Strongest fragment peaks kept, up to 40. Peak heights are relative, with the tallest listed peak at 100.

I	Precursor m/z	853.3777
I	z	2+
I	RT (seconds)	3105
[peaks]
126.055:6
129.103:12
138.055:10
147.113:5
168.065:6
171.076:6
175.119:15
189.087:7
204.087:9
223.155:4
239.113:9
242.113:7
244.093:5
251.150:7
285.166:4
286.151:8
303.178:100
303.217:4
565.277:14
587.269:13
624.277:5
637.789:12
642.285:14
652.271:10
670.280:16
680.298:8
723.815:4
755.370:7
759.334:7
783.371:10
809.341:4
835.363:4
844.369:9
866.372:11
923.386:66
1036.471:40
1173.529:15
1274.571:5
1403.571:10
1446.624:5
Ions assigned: 175.12 -> y1 +R | 303.18 -> y2 +Q | 565.28 -> y4 +FD | 680.30 -> y5 +D | 809.34 -> y6 +E | 866.37 -> y7 +G | 923.39 -> y8 +G | 1036.47 -> y9 +L | 1173.53 -> y10 +H | 587.27 -> y10++ | 1274.57 -> y11 +T | 637.79 -> y11++ | 1446.62 -> y13 +GD | 723.82 -> y13++ | 759.33 -> y14++ +A | 189.09 -> b2 +ST | 670.28 -> b7 | 783.37 -> b8 +L | 1403.57 -> b14 | 285.17 -> y2-H2O | 286.15 -> y2-NH3 | 171.08 -> b2-H2O | 242.11 -> b3-H2O | 652.27 -> b7-H2O | 642.29 -> a7 | 755.37 -> a8 | 844.37 -> p-H2O++ | 223.16 -> internal HL-CO | 239.11 -> internal TH | 244.09 -> internal DQ | 251.15 -> internal HL
Suggested sequence: STAGDTHLGGEDFDQR
Assignment confidence: 99%
Also possible: none found
Chemical formula: C69H104N22O29; Theoretical neutral mass: 1704.7340 Da; Intensity explained: 88%; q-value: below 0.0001; Source protein: Heat shock protein 70 (CELE_F44E5.4, G5ECU5); Species: Caenorhabditis elegans; Observed mass: 1704.741 Da; Stretches of unproven order: S1-T2, G4-D5, F13-D14

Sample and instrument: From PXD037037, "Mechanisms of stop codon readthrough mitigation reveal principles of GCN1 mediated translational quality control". Species listed for the study: Caenorhabditis elegans and Homo sapiens. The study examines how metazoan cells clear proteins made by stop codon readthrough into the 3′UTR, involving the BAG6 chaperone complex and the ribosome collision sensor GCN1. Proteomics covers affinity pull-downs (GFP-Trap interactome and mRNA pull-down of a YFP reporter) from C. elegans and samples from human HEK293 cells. Enzymatic digestion was performed using trypsin. Instrument: Q Exactive HF (fragmentation by HCD).